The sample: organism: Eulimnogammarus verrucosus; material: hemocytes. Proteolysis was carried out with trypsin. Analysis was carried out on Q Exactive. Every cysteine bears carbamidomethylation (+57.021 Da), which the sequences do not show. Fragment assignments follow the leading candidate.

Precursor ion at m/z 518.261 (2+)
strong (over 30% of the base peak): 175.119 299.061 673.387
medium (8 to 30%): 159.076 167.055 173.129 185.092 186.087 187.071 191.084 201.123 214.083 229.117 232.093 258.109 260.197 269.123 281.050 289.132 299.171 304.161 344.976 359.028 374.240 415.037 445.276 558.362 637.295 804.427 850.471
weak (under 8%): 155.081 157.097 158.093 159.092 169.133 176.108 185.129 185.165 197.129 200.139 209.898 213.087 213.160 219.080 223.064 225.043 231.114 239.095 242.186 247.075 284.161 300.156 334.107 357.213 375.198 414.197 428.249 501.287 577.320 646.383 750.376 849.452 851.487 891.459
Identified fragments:
260.197  y2
374.240  y3
445.276  y4
558.362  y5
673.387  y6
804.427  y7
891.459  y8
232.093  b3
242.186  y2-H2O
357.213  y3-NH3
428.249  y4-NH3
214.083  b3-H2O
299.171  int(LAN)
300.156  int(DLA)
334.107  int(SMD)
414.197  int(DLAN)
Likeliest peptide: SGSMDLANLK (prob. 99%)
Modifications: none
Molecular formula: C42H74N12O16S
Backbone bonds with an ion: 7 of 9
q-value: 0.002
Observed mass: 1034.507 Da
Stretches of unproven order: S1-G2, L9-K10